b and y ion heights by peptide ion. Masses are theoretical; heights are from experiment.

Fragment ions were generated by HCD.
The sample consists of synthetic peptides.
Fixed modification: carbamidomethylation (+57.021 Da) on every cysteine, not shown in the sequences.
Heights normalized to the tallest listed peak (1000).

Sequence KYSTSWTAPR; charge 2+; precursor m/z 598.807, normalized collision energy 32
905.448[1000] "y8"
1068.511[635] "y9"
818.416[235] "y7"
717.368[212] "y6"
292.166[165] "b2"
630.336[153] "y5"
444.257[106] "y4"
272.172[94] "y2"
343.209[82] "y3"
175.119[35] "y1"
379.198[35] "b3"
925.441[24] "b8"
480.245[12] "b4"

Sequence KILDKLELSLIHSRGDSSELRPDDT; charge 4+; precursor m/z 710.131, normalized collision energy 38
786.356[1000] "y14^2+"
942.956[757] "y17^2+"
842.898[675] "y15^2+"
1064.019[540] "y19^2+"
999.498[486] "y18^2+"
470.297[459] "b4"
717.826[405] "y13^2+"
716.357[351] "y6"
899.440[324] "y16^2+"
1120.561[324] "y20^2+"
1019.464[270] "y9"
447.172[216] "y4"
524.573[189] "y14^3+"
242.186[162] "b2"
355.270[135] "b3"
598.392[135] "b5"
120.066[108] "y1"
603.273[81] "y5"
674.310[81] "y12^2+"
790.075[81] "y21^3+"
828.417[81] "y22^3+"
1191.512[81] "y11"
711.476[54] "b6"
840.519[54] "b7"
866.112[54] "y23^3+"
1040.635[54] "b9"
520.821[27] "b9^2+"
562.268[27] "y15^3+"

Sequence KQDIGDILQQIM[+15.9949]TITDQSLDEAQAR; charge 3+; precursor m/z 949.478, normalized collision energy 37
1233.571[1000] "y11"
574.294[590] "y5"
889.437[560] "y8"
1132.523[500] "y10"
1017.496[450] "y9"
175.119[440] "y1"
883.488[410] "b8"
689.321[370] "y6"
770.404[370] "b7"
445.252[340] "y4"
1011.547[280] "b9"
802.405[260] "y7"
1139.605[250] "b10"
657.320[220] "b6"
1346.655[210] "y12"
485.272[100] "b4"
506.277[80] "b9^2+"
257.161[70] "b2"
570.306[70] "b10^2+"
1252.690[70] "b11"
374.215[60] "y3"

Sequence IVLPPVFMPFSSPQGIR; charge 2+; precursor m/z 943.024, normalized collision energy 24
780.406[1000] "y14^2+"
836.948[150] "y15^2+"
1119.562[80] "y10"
988.521[60] "y9"
213.160[50] "b2"
897.527[40] "b8"
1559.804[40] "y14"
326.244[30] "b3"
1266.630[30] "y11"
1462.751[30] "y13"
619.418[20] "b6"
766.486[20] "b7"

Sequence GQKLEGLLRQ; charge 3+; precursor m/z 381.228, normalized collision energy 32
416.262[1000] "y3"
586.367[410] "y5"
303.178[270] "y2"
147.076[210] "y1"
715.410[200] "y6"
529.346[150] "y4"
828.494[140] "y7"
186.087[100] "b2"
427.266[70] "b4"
613.330[70] "b6"
478.798[40] "y8^2+"
208.634[20] "y3^2+"
314.182[20] "b3"

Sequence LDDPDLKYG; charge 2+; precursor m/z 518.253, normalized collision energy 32
692.361[1000] "y6"
229.118[820] "b2"
367.198[620] "y3"
344.145[480] "b3"
346.684[460] "y6^2+"
480.282[340] "y4"
441.198[320] "b4"
922.415[280] "y8"
556.225[270] "b5"
239.103[260] "y2"
807.388[250] "y7"
595.309[210] "y5"
669.309[90] "b6"
404.198[80] "y7^2+"